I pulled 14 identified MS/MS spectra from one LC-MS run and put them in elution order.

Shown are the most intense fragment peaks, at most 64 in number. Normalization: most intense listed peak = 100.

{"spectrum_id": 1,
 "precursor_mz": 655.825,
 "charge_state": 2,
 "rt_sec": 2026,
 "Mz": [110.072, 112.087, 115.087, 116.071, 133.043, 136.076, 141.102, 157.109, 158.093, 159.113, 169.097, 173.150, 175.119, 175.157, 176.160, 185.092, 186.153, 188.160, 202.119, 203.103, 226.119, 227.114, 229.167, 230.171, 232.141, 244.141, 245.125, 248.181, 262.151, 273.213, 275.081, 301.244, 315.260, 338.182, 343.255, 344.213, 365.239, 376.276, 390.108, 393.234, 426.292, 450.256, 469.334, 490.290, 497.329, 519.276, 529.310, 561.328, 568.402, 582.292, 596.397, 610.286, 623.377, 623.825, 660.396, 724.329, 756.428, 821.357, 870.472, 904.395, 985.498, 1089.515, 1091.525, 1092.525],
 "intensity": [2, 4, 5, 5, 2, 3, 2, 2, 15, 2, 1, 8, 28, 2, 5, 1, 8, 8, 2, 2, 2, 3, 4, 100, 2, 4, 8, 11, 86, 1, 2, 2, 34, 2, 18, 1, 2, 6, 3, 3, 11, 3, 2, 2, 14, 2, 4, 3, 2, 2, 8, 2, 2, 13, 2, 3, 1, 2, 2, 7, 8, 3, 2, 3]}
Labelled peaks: R-NH3 immonium 112.087, C(cam) immonium 133.043, y1-H2O 157.109, y1-NH3 158.093, y1 175.119, whole tag 230.171, y2-H2O 244.141, y2-NH3 245.125, y2 262.151, a1 315.260, b1 343.255, internal C[+57.0215]ND 390.108, b2-CH4SO 426.292, b2 490.290, b3-CH4SO 497.329, b3 561.328, b4-CH4SO 596.397, p-CH4SO++ 623.825, b4 660.396, b5-CH4SO 756.428, y7 821.357, b6-CH4SO 870.472, y8-CH4SO 904.395, b7-CH4SO 985.498
ID: [+229.1629]-IM[+15.9949]AVC[+57.0215]NDSR
How sure: 99%
Could also be: none
Formula: C49[13C]4H92N15[15N]O18S2; Matched intensity: 75%; Cleavages seen: 6 of 8; Neutral mass: 1309.635 Da

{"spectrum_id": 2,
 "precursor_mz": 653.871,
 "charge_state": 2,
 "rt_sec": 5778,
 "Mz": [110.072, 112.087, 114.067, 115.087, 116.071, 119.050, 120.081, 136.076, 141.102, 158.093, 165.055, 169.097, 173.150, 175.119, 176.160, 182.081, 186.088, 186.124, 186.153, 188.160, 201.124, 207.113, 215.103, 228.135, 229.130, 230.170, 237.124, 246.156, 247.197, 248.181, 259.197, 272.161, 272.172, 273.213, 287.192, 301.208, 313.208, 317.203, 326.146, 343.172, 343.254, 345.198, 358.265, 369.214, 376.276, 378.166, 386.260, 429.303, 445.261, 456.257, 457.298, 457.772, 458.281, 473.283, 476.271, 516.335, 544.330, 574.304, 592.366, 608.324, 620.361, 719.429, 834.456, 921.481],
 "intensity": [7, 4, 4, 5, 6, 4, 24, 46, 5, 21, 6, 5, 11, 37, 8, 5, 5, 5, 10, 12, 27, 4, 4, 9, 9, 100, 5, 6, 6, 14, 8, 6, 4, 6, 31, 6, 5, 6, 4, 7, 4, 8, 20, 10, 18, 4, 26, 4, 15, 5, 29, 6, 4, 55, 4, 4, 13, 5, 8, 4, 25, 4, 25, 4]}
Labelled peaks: R-NH3 immonium 112.087, Y immonium 136.076, y1-NH3 158.093, y1 175.119, internal NA 186.088, internal VD 215.103, internal LN 228.135, y2-NH3 229.130, whole tag 230.170, y2 246.156, a1 259.197, b1 287.192, y3-NH3 343.172, a2 358.265, internal YVD 378.166, b2 386.260, a3 429.303, y4-NH3 456.257, b3 457.298, y4 473.283, a4 592.366, b4 620.361, b5 719.429, b6 834.456, y8 921.481
ID: [+229.1629]-GVAYVDLNAR
How sure: 99%
Could also be: none
Formula: C55[13C]4H96N15[15N]O17; Matched intensity: 62%; Cleavages seen: 8 of 9; Protein: Carboxylesterase type B domain-containing protein (EMIHUDRAFT_210675, R1E5Y5); Neutral mass: 1305.727 Da

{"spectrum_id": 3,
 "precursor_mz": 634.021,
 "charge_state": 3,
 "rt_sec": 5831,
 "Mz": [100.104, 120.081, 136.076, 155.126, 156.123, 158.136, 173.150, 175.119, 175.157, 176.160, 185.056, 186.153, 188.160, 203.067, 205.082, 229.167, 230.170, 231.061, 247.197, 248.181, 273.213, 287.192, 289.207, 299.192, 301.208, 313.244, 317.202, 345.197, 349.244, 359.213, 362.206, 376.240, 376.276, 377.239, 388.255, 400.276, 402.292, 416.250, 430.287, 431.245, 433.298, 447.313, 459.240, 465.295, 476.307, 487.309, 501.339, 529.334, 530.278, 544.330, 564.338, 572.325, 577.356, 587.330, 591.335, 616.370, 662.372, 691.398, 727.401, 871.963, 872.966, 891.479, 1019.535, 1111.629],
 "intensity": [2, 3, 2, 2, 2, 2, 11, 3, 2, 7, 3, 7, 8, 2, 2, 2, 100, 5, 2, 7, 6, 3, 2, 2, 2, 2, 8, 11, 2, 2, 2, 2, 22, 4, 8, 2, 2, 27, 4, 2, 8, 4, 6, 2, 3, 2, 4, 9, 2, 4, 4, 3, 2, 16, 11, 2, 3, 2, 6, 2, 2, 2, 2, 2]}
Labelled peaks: Y immonium 136.076, whole tag 230.170, a1 317.202, b1 345.197, y1 376.276, a2 431.245, y2 433.298, b2 459.240, b4++ 465.295, a3 544.330, y3 564.338, b3 572.325, b6++ 587.330, y4 727.401
ID: [+229.1629]-DNIK[+229.1629]EDYMGK[+229.1629]
How sure: 99%
Could also be: none
Formula: C75[13C]12H141N16[15N]3O25S; Matched intensity: 50%; Cleavages seen: 8 of 9; Neutral mass: 1899.041 Da

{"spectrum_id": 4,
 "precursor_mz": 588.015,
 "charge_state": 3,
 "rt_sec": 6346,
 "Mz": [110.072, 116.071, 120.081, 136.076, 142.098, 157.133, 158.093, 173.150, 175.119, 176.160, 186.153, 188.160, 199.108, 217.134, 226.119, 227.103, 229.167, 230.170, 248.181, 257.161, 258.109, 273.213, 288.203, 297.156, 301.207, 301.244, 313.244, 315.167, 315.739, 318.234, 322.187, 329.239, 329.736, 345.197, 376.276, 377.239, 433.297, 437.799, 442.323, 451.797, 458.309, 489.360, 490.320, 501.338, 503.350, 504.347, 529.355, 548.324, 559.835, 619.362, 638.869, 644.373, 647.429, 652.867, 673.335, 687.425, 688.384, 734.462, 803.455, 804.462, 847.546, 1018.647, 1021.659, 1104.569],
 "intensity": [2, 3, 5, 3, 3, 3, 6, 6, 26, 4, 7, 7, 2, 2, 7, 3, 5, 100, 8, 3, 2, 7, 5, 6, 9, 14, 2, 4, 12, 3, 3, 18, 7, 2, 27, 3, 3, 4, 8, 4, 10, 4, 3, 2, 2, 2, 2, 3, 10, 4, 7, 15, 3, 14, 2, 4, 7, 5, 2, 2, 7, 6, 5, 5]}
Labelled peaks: F immonium 120.081, y1-NH3 158.093, y1 175.119, whole tag 230.170, y2-NH3 257.161, internal GEA 258.109, a1 273.213, b1 301.207, b2++ 329.736, b4++ 451.797, y4 458.309, b6++ 559.835, y6 644.373, b8++ 652.867, b9++ 688.384, y10 1104.569
ID: [+229.1629]-AK[+229.1629]PFTDGEALVR
How sure: 99%
Could also be: none
Formula: C74[13C]8H134N18[15N]2O22; Matched intensity: 48%; Cleavages seen: 7 of 11; Neutral mass: 1761.023 Da

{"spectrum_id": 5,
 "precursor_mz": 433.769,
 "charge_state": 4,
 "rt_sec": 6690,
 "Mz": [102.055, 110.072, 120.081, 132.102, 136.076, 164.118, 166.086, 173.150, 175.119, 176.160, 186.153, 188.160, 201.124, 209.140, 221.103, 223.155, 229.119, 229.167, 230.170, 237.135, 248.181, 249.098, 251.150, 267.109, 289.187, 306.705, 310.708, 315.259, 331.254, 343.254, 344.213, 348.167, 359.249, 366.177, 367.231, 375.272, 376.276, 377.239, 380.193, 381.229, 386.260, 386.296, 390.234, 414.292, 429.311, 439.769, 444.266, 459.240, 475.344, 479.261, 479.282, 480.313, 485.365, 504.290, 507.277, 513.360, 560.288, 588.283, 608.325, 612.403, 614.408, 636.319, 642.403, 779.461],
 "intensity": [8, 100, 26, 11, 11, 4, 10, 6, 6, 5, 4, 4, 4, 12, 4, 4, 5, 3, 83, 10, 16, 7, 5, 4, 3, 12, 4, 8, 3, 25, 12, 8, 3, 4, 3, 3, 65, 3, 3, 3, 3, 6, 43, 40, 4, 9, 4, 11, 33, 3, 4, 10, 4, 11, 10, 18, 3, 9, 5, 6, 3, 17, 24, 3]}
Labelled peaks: E immonium 102.055, H immonium 110.072, internal VE-CO 201.124, internal HV-CO 209.140, internal LH-CO 223.155, internal VE 229.119, whole tag 230.170, internal HV 237.135, internal EH-H2O 249.098, internal LH 251.150, internal EH 267.109, y3++ 306.705, a1 315.259, b1 343.254, internal VEH-H2O 348.167, y1-NH3 359.249, internal VEH 366.177, y1 376.276, internal ELH 380.193, b5-H2O++ 381.229, a2 386.296, b5++ 390.234, b2 414.292, b6++ 439.769, y2 475.344, internal HVEL 479.261, a3 485.365, b7++ 504.290, b3 513.360, y3 612.403, a4 614.408, b4 642.403, b5 779.461
ID: [+229.1629]-LAVEHVELHVK[+229.1629]
How sure: 99%
Could also be: none
Formula: C74[13C]8H136N18[15N]2O20; Matched intensity: 72%; Cleavages seen: 10 of 10; Neutral mass: 1731.047 Da

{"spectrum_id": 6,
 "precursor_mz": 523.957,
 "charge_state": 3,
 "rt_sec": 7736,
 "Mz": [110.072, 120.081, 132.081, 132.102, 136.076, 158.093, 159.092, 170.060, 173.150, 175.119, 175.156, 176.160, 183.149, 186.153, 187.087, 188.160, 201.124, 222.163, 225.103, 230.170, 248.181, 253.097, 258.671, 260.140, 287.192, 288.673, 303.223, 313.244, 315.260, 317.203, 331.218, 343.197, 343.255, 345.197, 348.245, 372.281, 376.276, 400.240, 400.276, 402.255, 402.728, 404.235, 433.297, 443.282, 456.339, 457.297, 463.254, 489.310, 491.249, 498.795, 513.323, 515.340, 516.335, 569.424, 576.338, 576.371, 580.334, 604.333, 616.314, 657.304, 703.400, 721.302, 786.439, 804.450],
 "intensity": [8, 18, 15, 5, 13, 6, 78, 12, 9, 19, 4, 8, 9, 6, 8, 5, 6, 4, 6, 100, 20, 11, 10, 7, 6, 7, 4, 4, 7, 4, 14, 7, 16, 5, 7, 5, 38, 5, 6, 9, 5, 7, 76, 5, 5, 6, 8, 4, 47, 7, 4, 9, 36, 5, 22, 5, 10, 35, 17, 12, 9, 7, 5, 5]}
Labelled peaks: W immonium 159.092, whole tag 230.170, a1 303.223, b1 331.218, y1 376.276, y2 433.297, a2 463.254, b2 491.249, y3-CH4SO 516.335, a3 576.338, y3 580.334, b3 604.333, b4 703.400, b5-H2O 786.439, b5 804.450
ID: [+229.1629]-TC[+57.0215]IVTWM[+15.9949]GK[+229.1629]
How sure: 99%
Could also be: none
Formula: C64[13C]8H118N14[15N]2O18S2; Matched intensity: 55%; Cleavages seen: 8 of 8; Protein: fructose-bisphosphate aldolase (EHUX00137_LOCUS43421, A0A6T0BKL7); Neutral mass: 1568.849 Da

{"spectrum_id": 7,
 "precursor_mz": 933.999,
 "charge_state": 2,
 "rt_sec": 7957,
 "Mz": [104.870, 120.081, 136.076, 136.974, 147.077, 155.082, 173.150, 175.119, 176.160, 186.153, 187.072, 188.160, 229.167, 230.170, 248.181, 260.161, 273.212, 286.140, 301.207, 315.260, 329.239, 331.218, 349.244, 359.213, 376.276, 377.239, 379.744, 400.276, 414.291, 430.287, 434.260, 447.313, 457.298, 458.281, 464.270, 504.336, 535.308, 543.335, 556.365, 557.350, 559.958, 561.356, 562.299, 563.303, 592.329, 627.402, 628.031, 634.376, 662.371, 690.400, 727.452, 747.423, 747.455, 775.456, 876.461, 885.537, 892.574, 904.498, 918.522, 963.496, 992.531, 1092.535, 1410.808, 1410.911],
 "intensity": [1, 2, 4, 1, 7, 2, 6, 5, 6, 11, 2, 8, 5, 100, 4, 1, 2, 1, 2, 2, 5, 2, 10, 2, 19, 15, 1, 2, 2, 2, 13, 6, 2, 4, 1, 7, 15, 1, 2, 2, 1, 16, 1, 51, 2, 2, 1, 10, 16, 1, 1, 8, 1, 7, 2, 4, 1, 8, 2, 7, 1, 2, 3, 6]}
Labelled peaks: F immonium 120.081, internal GE 187.072, whole tag 230.170, internal GEV 286.140, a1 349.244, y1 376.276, b1 377.239, y2-NH3 430.287, b2 434.260, y2 447.313, y3 504.336, a3 535.308, y4 561.356, b3 563.303, a4 634.376, b4 662.371, y5 690.400, y6 747.423, b5 775.456, y7 876.461, b6 904.498, y8 963.496, y9 1092.535
ID: [+229.1629]-FGEVIESEGEGGAK[+229.1629]
How sure: 99%
Could also be: none
Formula: C76[13C]8H133N17[15N]2O28; Matched intensity: 73%; Cleavages seen: 13 of 13; Neutral mass: 1865.983 Da

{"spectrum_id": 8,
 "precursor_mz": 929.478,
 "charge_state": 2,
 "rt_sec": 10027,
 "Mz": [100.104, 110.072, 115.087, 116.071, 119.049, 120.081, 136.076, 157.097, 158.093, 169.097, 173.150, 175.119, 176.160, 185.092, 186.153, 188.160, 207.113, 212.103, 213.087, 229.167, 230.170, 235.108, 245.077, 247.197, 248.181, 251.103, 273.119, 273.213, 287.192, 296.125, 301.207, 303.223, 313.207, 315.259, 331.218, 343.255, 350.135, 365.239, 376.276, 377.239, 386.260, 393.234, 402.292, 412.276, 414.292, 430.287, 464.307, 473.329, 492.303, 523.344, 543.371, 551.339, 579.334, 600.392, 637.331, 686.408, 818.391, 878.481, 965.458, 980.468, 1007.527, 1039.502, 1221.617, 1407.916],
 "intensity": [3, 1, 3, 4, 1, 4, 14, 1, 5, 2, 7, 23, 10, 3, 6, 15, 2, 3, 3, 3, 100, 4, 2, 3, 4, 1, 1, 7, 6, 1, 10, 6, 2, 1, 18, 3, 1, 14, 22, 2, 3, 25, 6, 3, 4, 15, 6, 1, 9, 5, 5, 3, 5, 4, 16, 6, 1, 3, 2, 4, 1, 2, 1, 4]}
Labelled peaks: Y immonium 136.076, y1-NH3 158.093, y1 175.119, whole tag 230.170, y2-NH3 273.119, a1 303.223, b1 331.218, internal DYA 350.135, a2 402.292, b2-H2O 412.276, b2 430.287, b3 543.371, b4 600.392, y5 637.331, b6 878.481, y8 980.468, b7 1007.527, b9 1221.617
ID: [+229.1629]-TVIGYDEVDYAIDR
How sure: 99%
Could also be: none
Formula: C80[13C]4H129N18[15N]O28; Matched intensity: 50%; Cleavages seen: 8 of 13; Protein: ATP-dependent metalloprotease FtsH (EMIHUDRAFT_416950, R1BCR3); Neutral mass: 1856.941 Da

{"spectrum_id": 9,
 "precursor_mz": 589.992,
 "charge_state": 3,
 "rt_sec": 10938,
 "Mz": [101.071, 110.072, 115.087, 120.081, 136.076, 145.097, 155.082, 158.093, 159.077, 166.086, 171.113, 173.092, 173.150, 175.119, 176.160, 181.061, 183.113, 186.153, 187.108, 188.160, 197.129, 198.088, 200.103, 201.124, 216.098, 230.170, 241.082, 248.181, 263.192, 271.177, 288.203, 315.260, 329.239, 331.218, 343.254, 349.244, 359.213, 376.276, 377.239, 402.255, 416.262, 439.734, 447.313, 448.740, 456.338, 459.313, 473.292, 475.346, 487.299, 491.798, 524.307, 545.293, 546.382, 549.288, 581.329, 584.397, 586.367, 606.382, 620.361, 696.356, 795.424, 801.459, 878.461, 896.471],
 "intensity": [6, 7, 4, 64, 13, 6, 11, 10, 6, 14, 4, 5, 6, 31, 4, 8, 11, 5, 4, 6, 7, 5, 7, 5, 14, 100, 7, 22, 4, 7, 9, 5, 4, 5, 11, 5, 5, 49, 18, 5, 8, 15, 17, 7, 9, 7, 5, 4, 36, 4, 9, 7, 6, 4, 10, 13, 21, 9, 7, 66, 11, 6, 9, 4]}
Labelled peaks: Q immonium 101.071, F immonium 120.081, internal TA-CO 145.097, internal TA-H2O 155.082, y1-NH3 158.093, internal AS 159.077, internal VA 171.113, internal TA 173.092, y1 175.119, internal VT-H2O 183.113, internal SQ-H2O 198.088, internal AQ 200.103, internal VT 201.124, internal SQ 216.098, whole tag 230.170, y2-NH3 271.177, y2 288.203, a1 349.244, b1 377.239, y3 416.262, y4 487.299, b2 524.307, b3 581.329, y5 586.367, b4 696.356, b5 795.424, y7 801.459, b6-H2O 878.461, b6 896.471
ID: [+229.1629]-FFGDVTASQVAQLR
How sure: 99%
Could also be: none
Formula: C77[13C]4H127N20[15N]O23; Matched intensity: 62%; Cleavages seen: 12 of 13; Neutral mass: 1766.954 Da

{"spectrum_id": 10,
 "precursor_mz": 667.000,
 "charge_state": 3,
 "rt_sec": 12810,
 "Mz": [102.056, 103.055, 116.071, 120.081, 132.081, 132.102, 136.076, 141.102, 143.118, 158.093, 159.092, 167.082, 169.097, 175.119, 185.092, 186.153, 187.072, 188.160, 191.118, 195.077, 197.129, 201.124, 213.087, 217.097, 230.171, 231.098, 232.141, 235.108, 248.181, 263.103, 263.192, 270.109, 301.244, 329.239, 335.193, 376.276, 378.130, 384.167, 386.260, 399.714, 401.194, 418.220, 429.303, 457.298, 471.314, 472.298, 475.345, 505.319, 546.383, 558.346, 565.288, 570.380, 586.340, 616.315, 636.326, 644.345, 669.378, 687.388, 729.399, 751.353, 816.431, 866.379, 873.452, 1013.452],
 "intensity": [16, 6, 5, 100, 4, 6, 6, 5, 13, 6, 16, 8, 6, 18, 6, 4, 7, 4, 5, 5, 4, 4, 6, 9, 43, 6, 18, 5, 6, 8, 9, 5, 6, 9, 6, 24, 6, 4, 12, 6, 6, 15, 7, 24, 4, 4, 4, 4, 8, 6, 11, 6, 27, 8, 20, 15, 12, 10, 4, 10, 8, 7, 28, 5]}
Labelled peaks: E immonium 102.056, F immonium 120.081, y1-NH3 158.093, W immonium 159.092, y1 175.119, internal EG 187.072, internal ET-H2O 213.087, whole tag 230.171, internal ET 231.098, y2 232.141, internal FD-CO 235.108, internal FD 263.103, a1 301.244, b1 329.239, internal FDD 378.130, b2 386.260, y3-NH3 401.194, y3 418.220, a3 429.303, b3 457.298, a4 558.346, y4 565.288, b4 586.340, y5 636.326, b5-H2O 669.378, b5 687.388, y6 751.353, b6 816.431, y7 866.379, b7 873.452, y8 1013.452
ID: [+229.1629]-VGAETEGIFDDAFWGR
How sure: 99%
Could also be: none
Formula: C88[13C]4H132N21[15N]O28; Matched intensity: 69%; Cleavages seen: 15 of 15; Protein: E1 ubiquitin-activating enzyme (EMIHUDRAFT_467973, R1FAV3); Neutral mass: 1997.978 Da

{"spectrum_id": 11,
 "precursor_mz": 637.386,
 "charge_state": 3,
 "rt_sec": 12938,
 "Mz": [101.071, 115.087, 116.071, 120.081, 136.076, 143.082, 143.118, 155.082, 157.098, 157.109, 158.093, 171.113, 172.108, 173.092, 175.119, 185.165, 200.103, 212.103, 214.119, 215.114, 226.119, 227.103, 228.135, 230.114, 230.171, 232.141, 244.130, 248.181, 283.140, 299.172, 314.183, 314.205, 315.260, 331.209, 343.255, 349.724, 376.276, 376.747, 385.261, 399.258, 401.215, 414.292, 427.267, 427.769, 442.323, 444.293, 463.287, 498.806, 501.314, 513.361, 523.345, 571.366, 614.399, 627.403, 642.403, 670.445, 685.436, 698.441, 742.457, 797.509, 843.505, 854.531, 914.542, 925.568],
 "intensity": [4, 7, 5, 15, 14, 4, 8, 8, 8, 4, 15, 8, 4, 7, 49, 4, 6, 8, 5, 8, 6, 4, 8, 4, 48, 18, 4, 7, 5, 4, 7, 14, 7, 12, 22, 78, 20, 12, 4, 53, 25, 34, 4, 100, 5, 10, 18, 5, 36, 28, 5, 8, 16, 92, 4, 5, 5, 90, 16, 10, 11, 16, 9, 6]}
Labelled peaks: internal AA-CO 115.087, internal AA 143.082, internal AV-CO 143.118, internal AT-H2O 155.082, internal VG 157.098, y1-H2O 157.109, y1-NH3 158.093, internal AV 171.113, internal AT 173.092, y1 175.119, internal GAA 200.103, internal ATG-H2O 212.103, internal VN 214.119, y2-NH3 215.114, internal AAT-H2O 226.119, internal AVG 228.135, internal ATG 230.114, whole tag 230.171, y2 232.141, internal AAT 244.130, internal AVGA 299.172, y3-NH3 314.183, a1 315.260, y3 331.209, b1 343.255, b2 414.292, y4-NH3 427.267, y4 444.293, y5 501.314, b3 513.361, y6 614.399, b4 627.403, a5 670.445, y7 685.436, b5 698.441, y8 742.457, b6 797.509, y9 843.505, b7 854.531, y10 914.542, b8 925.568
ID: [+229.1629]-IAVNAVGAAATGALGLVGR
How sure: 99%
Could also be: none
Formula: C81[13C]4H149N24[15N]O24; Matched intensity: 62%; Cleavages seen: 18 of 18; Neutral mass: 1909.136 Da

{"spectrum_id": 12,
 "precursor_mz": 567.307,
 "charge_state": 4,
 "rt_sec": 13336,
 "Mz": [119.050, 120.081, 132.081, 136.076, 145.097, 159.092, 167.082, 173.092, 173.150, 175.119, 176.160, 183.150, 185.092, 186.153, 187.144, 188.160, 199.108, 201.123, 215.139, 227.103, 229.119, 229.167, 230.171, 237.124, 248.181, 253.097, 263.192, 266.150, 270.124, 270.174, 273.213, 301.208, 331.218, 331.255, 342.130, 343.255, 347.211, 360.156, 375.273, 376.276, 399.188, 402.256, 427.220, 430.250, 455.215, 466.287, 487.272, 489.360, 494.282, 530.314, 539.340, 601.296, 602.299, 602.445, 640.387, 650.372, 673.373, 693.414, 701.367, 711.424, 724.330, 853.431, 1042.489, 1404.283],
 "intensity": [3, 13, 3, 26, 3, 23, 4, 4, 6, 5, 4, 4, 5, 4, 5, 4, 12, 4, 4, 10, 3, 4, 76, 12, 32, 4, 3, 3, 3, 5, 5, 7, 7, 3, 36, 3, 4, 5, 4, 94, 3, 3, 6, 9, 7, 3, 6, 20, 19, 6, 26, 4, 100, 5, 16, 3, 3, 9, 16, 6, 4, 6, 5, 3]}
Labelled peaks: Y immonium 136.076, internal AT-CO 145.097, W immonium 159.092, internal AT 173.092, internal TL-CO 187.144, internal PE-CO 199.108, internal DL-CO 201.123, internal TL 215.139, internal PE 227.103, internal DL 229.119, whole tag 230.171, y2++ 270.174, a1 273.213, b1 301.208, internal PED 342.130, y4-H2O++ 347.211, y1 376.276, a2 402.256, b2 430.250, internal PEDL 455.215, b3 487.272, y2 539.340, b4 602.299, y3 640.387, a5 673.373, y4-H2O 693.414, b5 701.367, y4 711.424, b8 1042.489
ID: [+229.1629]-AEGDVPEDLWTLATYK[+229.1629]
How sure: 99%
Could also be: none
Formula: C98[13C]8H162N20[15N]2O32; Matched intensity: 70%; Cleavages seen: 10 of 15; Neutral mass: 2265.199 Da

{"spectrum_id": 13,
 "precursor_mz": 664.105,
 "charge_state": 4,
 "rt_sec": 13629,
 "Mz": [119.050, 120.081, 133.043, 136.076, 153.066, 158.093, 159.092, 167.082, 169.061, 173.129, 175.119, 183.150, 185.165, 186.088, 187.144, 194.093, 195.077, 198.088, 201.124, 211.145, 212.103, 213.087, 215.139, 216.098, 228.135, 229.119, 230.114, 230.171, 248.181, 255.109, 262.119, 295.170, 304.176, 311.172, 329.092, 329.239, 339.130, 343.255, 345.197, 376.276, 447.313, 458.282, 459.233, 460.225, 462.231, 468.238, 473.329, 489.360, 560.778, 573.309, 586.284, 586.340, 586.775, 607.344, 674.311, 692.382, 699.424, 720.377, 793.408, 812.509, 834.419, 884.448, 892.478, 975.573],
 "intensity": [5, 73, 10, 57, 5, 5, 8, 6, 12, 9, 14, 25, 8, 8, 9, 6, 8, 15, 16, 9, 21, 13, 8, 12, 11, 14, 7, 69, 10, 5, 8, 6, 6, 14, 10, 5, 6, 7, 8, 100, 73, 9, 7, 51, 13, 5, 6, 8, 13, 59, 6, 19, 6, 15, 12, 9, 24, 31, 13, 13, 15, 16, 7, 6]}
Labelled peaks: F immonium 120.081, C(cam) immonium 133.043, internal NA-CO 158.093, internal SI-CO 173.129, internal NA 186.088, internal TL-CO 187.144, internal NT-H2O 198.088, internal SI 201.124, internal QT-H2O 212.103, internal TL 215.139, internal NT 216.098, internal VQ 228.135, internal DL 229.119, internal QT 230.114, whole tag 230.171, internal FN 262.119, y3++ 304.176, b1 345.197, y1 376.276, y2 447.313, b2 460.225, b3 573.309, y3 607.344, a4 692.382, b4 720.377, y5 793.408, b5 834.419, y6 892.478
ID: [+229.1629]-DDLFNTNASIVQTLVEGC[+57.0215]AK[+229.1629]
How sure: 99%
Could also be: none
Formula: C109[13C]8H191N27[15N]2O38S; Matched intensity: 63%; Cleavages seen: 10 of 19; Neutral mass: 2652.391 Da

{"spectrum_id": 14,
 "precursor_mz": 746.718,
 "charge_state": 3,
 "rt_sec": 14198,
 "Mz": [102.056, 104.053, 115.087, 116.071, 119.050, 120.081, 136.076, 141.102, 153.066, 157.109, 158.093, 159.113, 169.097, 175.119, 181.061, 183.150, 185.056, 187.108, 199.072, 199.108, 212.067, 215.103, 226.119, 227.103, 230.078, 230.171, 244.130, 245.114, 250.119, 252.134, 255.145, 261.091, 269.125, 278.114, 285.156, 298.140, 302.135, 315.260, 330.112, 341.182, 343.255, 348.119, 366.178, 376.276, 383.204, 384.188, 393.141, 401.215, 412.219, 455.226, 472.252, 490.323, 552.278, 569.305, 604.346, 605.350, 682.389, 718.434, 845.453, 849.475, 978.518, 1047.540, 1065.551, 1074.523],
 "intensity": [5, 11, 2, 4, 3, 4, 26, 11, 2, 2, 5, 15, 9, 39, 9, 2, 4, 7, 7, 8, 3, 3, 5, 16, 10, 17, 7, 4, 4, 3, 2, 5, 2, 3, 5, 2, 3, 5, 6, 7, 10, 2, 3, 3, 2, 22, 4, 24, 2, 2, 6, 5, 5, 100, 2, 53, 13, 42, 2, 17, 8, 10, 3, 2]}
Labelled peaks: E immonium 102.056, M immonium 104.053, F immonium 120.081, Y immonium 136.076, internal PA-CO 141.102, y1-H2O 157.109, y1-NH3 158.093, internal SV-CO 159.113, internal PA 169.097, y1 175.119, internal SV 187.108, internal PE-CO 199.108, internal VD 215.103, internal PE 227.103, internal DN 230.078, whole tag 230.171, internal NY-CO 250.119, internal ME 261.091, internal NY 278.114, y5++ 285.156, internal APE 298.140, internal SVD 302.135, a1 315.260, b1 343.255, y3-H2O 383.204, y3-NH3 384.188, internal DNY 393.141, y3 401.215, y4-NH3 455.226, y4 472.252, b2 490.323, y5-NH3 552.278, y5 569.305, b3 605.350, y6 682.389, b4 718.434, y7 845.453, b5 849.475, b6 978.518, b7-H2O 1047.540, b7 1065.551, y9 1074.523
ID: [+229.1629]-IFDLMESVDNYIPAPER
How sure: 99%
Could also be: none
Formula: C98[13C]4H157N22[15N]O31S; Matched intensity: 87%; Cleavages seen: 14 of 16; Protein: Elongation factor Tu, chloroplastic (tufA, Q4G342); Neutral mass: 2237.132 Da

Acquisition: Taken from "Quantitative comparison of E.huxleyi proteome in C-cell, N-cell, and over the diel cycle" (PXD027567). The sample was prepared from Emiliania huxleyi. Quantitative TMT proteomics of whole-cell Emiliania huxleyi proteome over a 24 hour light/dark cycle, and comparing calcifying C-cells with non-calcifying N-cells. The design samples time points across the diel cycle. Proteins were subjected to digestion with trypsin. Acquisition details: instrument Q Exactive HF, fragmentation HCD.